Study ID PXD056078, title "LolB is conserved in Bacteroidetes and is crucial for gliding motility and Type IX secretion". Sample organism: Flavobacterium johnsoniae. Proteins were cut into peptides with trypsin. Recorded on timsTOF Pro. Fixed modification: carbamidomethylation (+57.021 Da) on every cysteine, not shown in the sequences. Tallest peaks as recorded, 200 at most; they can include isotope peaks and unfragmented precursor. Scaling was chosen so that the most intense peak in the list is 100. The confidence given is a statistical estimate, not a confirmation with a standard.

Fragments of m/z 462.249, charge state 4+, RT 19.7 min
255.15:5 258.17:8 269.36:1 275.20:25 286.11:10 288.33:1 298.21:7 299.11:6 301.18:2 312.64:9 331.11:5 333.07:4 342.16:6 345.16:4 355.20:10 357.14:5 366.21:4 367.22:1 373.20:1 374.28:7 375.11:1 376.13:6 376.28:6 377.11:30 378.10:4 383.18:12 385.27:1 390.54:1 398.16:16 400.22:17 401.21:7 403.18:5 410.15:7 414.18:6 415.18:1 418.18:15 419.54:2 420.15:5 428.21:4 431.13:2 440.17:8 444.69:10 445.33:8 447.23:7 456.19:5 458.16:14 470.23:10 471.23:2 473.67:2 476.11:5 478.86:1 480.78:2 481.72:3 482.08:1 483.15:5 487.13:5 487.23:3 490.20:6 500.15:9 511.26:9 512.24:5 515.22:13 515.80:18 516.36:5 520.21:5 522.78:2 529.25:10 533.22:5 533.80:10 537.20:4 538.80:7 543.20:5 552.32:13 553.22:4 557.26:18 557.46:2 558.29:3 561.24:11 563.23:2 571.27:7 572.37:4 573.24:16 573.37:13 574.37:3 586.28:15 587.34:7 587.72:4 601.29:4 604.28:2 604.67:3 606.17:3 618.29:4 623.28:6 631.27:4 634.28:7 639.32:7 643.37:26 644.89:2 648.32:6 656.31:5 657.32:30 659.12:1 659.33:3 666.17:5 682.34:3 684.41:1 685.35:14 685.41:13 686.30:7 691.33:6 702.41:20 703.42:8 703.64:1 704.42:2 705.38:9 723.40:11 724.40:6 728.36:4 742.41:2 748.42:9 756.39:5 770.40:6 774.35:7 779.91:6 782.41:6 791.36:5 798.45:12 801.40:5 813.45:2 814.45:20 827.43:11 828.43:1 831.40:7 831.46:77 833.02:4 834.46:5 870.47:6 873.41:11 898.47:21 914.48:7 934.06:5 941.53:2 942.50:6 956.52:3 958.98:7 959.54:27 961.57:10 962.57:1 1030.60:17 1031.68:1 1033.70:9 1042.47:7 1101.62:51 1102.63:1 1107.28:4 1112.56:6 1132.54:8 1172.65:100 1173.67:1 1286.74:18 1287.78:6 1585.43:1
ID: LASECLAAAKEEGAAVKK, probability 99%
Modified residues: only the fixed ones | Intensity explained: 39% | Bond coverage: 12 of 17 | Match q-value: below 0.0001 | Protein's organism: Flavobacterium johnsoniae
Explained peaks:
y2 275.20
y3 374.28
y5 516.36
y6 573.37
y7 702.41
y8 831.46
y9 959.54
y10 1030.60
y10(2+) 515.80
y11 1101.62
y12 1172.65
y13(2+) 643.37
y14(2+) 723.40
b4 401.21
b5 561.24
y7-H2O 684.41
y8-H2O 813.45
y8-NH3 814.45
y9-H2O 941.53
b6-H2O 656.31
internal-CLA 345.16
internal-SEC 377.11
internal-AAKE 400.22
internal-SECL 490.20
y6 13C 574.37
y7 13C 703.42
y7 13C2 704.42
y11 13C 1102.63